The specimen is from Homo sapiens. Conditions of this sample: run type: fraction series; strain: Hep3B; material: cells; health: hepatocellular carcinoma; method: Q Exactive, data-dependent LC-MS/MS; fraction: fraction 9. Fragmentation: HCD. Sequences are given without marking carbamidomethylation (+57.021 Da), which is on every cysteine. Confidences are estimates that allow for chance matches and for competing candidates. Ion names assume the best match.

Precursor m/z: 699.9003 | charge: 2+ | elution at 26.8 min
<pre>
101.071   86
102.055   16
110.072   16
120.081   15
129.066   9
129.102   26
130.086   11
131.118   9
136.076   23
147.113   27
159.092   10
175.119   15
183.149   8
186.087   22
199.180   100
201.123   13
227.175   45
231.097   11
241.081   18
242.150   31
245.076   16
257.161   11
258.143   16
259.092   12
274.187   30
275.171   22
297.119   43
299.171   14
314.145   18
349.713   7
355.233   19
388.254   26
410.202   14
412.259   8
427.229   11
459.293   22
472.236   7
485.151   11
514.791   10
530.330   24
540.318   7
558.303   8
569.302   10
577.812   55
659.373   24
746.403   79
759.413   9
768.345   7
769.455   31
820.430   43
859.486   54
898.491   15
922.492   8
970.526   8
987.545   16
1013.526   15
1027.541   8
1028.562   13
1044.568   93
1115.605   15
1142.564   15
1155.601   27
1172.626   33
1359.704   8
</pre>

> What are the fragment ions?
199.180 [a2], 1044.568 [y10], 101.071 [immonium Q], 746.403 [y7], 577.812 [y11-18(2+)], 859.486 [y8], 227.175 [b2], 1172.626 [y11], 242.150 [internal LQ], 147.113 [y1], 1155.601 [y11-17], 129.102 [y1-18], 388.254 [y3], 659.373 [y6], 530.330 [y5], 186.087 [internal QG], 459.293 [y4], 275.171 [y2], 355.233 [b3], 314.145 [internal QGQ], 987.545 [y9], 258.143 [y2-17], 102.055 [immonium E], 299.171 [internal LQG], 201.123 [internal LS], 257.161 [y2-18], 427.229 [internal LQGQ], 130.086 [y1-17], 412.259 [b4], 970.526 [y9-17], 1027.541 [y10-17], 922.492 [b9-18], 540.318 [b5]

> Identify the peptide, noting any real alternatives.
ILQGQLSEAALQK
Confidence: very high

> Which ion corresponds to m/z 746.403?
The peak at m/z 746.403 comes from y7, that is, the last 7 residues (SEAALQK), charge 1+.

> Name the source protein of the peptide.
Ganglioside-induced differentiation-associated protein 2 (GDAP2, Q9NXN4), residues 301 to 313.